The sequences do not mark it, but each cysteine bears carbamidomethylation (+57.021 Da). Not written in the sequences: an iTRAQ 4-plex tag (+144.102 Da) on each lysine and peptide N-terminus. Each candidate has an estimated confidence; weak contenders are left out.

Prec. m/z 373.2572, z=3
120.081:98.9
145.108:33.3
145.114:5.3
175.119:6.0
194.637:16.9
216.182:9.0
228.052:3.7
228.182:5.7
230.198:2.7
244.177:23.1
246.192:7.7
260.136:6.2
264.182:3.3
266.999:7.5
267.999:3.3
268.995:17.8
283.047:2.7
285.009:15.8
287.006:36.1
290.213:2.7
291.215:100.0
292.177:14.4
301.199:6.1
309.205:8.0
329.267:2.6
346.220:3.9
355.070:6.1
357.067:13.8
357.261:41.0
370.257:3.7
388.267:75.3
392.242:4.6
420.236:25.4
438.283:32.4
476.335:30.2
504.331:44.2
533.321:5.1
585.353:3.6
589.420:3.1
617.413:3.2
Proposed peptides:
#1 VLFLIPK - 0.99
Modified residues: only the fixed ones; Formula: C51[13C]6H96N10[15N]2O10; Calculated monoisotopic mass: 1116.7514 Da; Matched intensity: 66%; Bond coverage: 6 of 6; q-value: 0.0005; Order taken from the database: none
Fragment assignments:
- y1, 291.215
- y2, 388.267
- y2^2, 194.637
- b1, 244.177
- b2, 357.261
- b3, 504.331
- b4, 617.413
- y2-18, 370.257
- a1, 216.182
- a2, 329.267
- a3, 476.335
- a4, 589.420
- Imm-F, 120.081
- cleaved tag, 145.108

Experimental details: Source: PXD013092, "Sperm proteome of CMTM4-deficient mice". The sample was sourced from Mus musculus. Experimental condition: material: sperm; itraq mix: Cmtm4 knockout and wild type. Protease used: trypsin. Spectra from Q Exactive.